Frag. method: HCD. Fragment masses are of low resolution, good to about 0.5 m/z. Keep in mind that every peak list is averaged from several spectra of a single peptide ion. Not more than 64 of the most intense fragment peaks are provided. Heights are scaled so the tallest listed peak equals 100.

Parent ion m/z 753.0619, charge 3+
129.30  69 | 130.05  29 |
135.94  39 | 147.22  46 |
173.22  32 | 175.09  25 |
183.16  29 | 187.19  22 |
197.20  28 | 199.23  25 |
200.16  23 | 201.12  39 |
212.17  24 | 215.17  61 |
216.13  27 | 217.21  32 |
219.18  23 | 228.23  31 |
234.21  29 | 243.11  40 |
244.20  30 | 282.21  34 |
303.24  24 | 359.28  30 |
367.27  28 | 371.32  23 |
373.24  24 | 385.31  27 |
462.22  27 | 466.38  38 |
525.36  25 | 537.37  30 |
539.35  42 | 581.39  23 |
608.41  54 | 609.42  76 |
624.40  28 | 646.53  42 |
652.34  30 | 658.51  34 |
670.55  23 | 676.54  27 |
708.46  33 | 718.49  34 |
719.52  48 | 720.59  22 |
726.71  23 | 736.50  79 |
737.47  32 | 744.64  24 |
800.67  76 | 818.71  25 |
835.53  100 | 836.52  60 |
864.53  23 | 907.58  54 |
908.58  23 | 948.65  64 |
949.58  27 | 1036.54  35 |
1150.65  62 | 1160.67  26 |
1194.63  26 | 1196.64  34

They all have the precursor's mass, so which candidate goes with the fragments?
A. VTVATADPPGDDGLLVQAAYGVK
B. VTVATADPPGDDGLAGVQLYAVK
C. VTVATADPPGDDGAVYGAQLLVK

A - VTVATADPPGDDGLLVQAAYGVK. Per candidate, the matched b and y ions number 13 for A, 7 for B and 7 for C.

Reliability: near certain
Peak annotations:
* 835.53 = y8
* 736.50 = y7
* 800.67 = y16++
* 948.65 = y9
* 836.52 = y8 13C
* 608.41 = y6
* 147.22 = y1
* 646.53 = b14-H2O++
* 201.12 = b2
* 466.38 = y4
* 1196.64 = b13
* 658.51 = b7
* 718.49 = y7-H2O
* 173.22 = a2
* 737.47 = y7 13C
* 228.23 = y2-H2O
* 537.37 = y5
* 183.16 = b2-H2O
* 949.58 = y9 13C
* 525.36 = b6-H2O
* 303.24 = y3
* 371.32 = b4